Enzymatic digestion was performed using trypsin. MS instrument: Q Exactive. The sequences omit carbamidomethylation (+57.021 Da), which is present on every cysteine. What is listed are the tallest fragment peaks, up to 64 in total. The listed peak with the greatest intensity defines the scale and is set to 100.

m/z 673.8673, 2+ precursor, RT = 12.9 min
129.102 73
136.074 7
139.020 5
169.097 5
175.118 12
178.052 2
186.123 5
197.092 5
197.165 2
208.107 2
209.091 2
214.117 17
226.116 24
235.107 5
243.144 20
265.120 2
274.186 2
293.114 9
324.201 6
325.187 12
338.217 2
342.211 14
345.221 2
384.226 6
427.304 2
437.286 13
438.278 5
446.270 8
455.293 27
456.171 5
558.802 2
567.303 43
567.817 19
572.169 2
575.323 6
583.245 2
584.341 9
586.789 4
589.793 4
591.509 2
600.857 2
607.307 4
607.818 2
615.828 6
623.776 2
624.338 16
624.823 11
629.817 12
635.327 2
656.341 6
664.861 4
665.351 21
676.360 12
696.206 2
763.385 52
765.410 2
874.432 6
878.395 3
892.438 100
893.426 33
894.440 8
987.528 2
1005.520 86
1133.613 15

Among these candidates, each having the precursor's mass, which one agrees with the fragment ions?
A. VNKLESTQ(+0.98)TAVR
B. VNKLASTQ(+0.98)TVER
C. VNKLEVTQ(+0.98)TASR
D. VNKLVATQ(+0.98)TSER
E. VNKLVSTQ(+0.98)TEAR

VNKLESTQ(+0.98)TAVR (A). Matched b and y ions per candidate: 16 for A, 9 for B, 11 for C, 9 for D and 9 for E.

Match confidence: 99%
Fragment matches:
  175.118 y1
  186.123 a2
  197.092 b2-NH3
  214.117 b2
  243.144 int. NK
  274.186 y2
  324.201 b3-H2O
  325.187 b3-NH3
  342.211 b3
  345.221 y3
  427.304 a4
  437.286 b4-H2O
  438.278 b4-NH3
  446.270 y4
  455.293 b4
  558.802 y10-NH3^2+
  567.303 y10^2+
  575.323 y5
  584.341 b5
  615.828 y11-NH3^2+
  624.338 y11^2+
  664.861 parent-H2O^2+
  665.351 parent-NH3^2+
  676.360 y6
  763.385 y7
  874.432 y8-H2O
  892.438 y8
  987.528 y9-H2O
  1005.520 y9
  1133.613 y10